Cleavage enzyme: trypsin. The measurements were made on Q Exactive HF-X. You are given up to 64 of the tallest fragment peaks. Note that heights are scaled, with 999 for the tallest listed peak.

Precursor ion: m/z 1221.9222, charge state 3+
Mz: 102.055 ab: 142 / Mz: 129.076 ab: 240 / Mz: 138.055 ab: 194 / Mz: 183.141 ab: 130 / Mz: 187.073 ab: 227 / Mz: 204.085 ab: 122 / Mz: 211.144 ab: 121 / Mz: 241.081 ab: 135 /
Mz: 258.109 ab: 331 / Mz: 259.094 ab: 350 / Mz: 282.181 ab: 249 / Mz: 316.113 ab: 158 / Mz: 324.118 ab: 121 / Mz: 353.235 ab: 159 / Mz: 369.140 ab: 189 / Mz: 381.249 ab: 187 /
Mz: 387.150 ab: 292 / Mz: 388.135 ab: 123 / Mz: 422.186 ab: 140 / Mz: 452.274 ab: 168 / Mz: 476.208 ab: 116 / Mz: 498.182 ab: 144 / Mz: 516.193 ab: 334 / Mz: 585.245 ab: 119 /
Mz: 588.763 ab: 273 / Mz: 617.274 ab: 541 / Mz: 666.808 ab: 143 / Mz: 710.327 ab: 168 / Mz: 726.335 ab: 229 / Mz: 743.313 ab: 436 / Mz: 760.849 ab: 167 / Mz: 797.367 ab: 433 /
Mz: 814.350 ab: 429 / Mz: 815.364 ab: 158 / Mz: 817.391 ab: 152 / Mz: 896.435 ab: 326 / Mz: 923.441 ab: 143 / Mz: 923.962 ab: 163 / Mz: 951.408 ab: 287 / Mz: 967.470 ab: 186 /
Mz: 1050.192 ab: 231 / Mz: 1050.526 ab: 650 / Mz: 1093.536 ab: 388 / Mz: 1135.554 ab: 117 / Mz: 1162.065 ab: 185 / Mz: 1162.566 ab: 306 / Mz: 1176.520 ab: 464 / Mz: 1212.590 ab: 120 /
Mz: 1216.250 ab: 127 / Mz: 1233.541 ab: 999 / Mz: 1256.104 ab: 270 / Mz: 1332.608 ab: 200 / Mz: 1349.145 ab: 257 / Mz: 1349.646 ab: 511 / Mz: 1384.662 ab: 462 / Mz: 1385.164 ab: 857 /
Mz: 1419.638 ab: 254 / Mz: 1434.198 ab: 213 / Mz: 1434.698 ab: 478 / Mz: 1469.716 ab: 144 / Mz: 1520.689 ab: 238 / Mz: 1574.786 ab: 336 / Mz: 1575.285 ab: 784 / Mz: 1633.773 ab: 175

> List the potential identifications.
AGEEEPLAVAWSTHGPADLVLTSVGPQHAGTYSC[Carbamidomethyl]R
P(correct): 99%

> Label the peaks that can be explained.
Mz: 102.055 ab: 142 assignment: imm(E) / Mz: 129.076 ab: 240 assignment: unassigned / Mz: 138.055 ab: 194 assignment: unassigned / Mz: 183.141 ab: 130 assignment: unassigned / Mz: 187.073 ab: 227 assignment: unassigned / Mz: 204.085 ab: 122 assignment: unassigned / Mz: 211.144 ab: 121 assignment: int PL / Mz: 241.081 ab: 135 assignment: int EE-H2O /
Mz: 258.109 ab: 331 assignment: b_3+ / Mz: 259.094 ab: 350 assignment: int EE / Mz: 282.181 ab: 249 assignment: int PLA / Mz: 316.113 ab: 158 assignment: int GEE / Mz: 324.118 ab: 121 assignment: unassigned / Mz: 353.235 ab: 159 assignment: unassigned / Mz: 369.140 ab: 189 assignment: b_4-H2O+ / Mz: 381.249 ab: 187 assignment: int PLAV /
Mz: 387.150 ab: 292 assignment: b_4+ / Mz: 388.135 ab: 123 assignment: int EEE / Mz: 422.186 ab: 140 assignment: y_3+ / Mz: 452.274 ab: 168 assignment: unassigned / Mz: 476.208 ab: 116 assignment: y_8++ / Mz: 498.182 ab: 144 assignment: b_5-H2O+ / Mz: 516.193 ab: 334 assignment: b_5+ / Mz: 585.245 ab: 119 assignment: y_4+ /
Mz: 588.763 ab: 273 assignment: y_10++ / Mz: 617.274 ab: 541 assignment: y_11++ / Mz: 666.808 ab: 143 assignment: y_12++ / Mz: 710.327 ab: 168 assignment: y_13++ / Mz: 726.335 ab: 229 assignment: b_7+ / Mz: 743.313 ab: 436 assignment: y_6+ / Mz: 760.849 ab: 167 assignment: y_14++ / Mz: 797.367 ab: 433 assignment: b_8+ /
Mz: 814.350 ab: 429 assignment: y_7+ / Mz: 815.364 ab: 158 assignment: unassigned / Mz: 817.391 ab: 152 assignment: y_15++ / Mz: 896.435 ab: 326 assignment: b_9+ / Mz: 923.441 ab: 143 assignment: unassigned / Mz: 923.962 ab: 163 assignment: unassigned / Mz: 951.408 ab: 287 assignment: y_8+ / Mz: 967.470 ab: 186 assignment: b_10+ /
Mz: 1050.192 ab: 231 assignment: unassigned / Mz: 1050.526 ab: 650 assignment: unassigned / Mz: 1093.536 ab: 388 assignment: y_21++ / Mz: 1135.554 ab: 117 assignment: unassigned / Mz: 1162.065 ab: 185 assignment: y_22++ / Mz: 1162.566 ab: 306 assignment: y_22++ isotope / Mz: 1176.520 ab: 464 assignment: y_10+ / Mz: 1212.590 ab: 120 assignment: y_23++ /
Mz: 1216.250 ab: 127 assignment: parent-NH3+++ / Mz: 1233.541 ab: 999 assignment: y_11+ / Mz: 1256.104 ab: 270 assignment: y_24++ / Mz: 1332.608 ab: 200 assignment: y_12+ / Mz: 1349.145 ab: 257 assignment: y_25++ / Mz: 1349.646 ab: 511 assignment: y_25++ isotope / Mz: 1384.662 ab: 462 assignment: y_26++ / Mz: 1385.164 ab: 857 assignment: y_26++ isotope /
Mz: 1419.638 ab: 254 assignment: y_13+ / Mz: 1434.198 ab: 213 assignment: y_27++ / Mz: 1434.698 ab: 478 assignment: y_27++ isotope / Mz: 1469.716 ab: 144 assignment: y_28++ / Mz: 1520.689 ab: 238 assignment: y_14+ / Mz: 1574.786 ab: 336 assignment: y_30++ / Mz: 1575.285 ab: 784 assignment: y_30++ isotope / Mz: 1633.773 ab: 175 assignment: y_15+

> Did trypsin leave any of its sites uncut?
None were missed.

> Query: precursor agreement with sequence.
The error is +0.7 ppm, given a calculated m/z of 1221.9214.

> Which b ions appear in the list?
b3, b4, b5, b7, b8, b9 and b10.

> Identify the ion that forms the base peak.
Peak at m/z 1233.541, assigned y_11+: the last 11 residues (GPQHAGTYSCR), charge 1+.